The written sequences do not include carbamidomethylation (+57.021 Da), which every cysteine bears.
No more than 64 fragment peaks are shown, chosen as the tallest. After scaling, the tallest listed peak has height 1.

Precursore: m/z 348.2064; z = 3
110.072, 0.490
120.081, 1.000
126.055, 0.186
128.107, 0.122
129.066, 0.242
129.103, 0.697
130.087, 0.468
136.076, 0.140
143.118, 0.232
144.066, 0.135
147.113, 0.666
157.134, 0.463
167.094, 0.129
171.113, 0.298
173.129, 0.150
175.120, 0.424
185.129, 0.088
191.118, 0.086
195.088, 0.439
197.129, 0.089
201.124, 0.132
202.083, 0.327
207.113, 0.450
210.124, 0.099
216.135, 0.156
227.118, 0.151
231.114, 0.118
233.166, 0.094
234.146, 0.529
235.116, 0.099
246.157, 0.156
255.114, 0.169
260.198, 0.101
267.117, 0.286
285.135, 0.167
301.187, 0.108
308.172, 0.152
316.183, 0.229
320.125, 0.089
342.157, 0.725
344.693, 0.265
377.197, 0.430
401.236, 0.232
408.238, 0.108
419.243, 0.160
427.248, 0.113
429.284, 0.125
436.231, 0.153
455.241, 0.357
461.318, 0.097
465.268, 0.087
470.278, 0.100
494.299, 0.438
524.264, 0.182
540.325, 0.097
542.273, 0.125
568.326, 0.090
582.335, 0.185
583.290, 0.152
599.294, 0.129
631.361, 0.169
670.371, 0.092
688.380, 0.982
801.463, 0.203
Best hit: LGAIGHFLSK - very high
Molecular formula: C49H79N13O12; Theoretical neutral mass: 1041.5971 Da; Precursor mass error: +0.2 ppm; Measured neutral mass: 1041.597 Da; Order not fixed by the main ion series: F7-L8
Explained peaks: 147.11 = y1, 234.15 = y2, 494.30 = y4, 631.36 = y5, 316.18 = y5 2+, 688.38 = y6, 344.69 = y6 2+, 801.46 = y7, 401.24 = y7 2+, 465.27 = y9 2+, 171.11 = b2, 129.10 = y1-H2O, 130.09 = y1-NH3, 216.14 = y2-H2O, 670.37 = y6-H2O, 143.12 = a2, 129.07 = int GA, 157.13 = int AI-CO, 167.09 = int GH-CO, 173.13 = int LS-CO, 185.13 = int AI, 195.09 = int GH, 201.12 = int LS, 285.14 = int HF, 308.17 = int IGH, 342.16 = int GHF, 455.24 = int IGHF, 110.07 = imm(H), 120.08 = imm(F)

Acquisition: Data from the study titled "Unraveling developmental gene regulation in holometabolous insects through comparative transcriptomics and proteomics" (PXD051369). Taxon: Bombyx mori. The sample: material: whole animal; time: pupa, day 3 post-pupation; stage: pupa. Proteins were subjected to digestion with trypsin. The peptide ions were fragmented by HCD; the mass spectrometer was Orbitrap Exploris 480.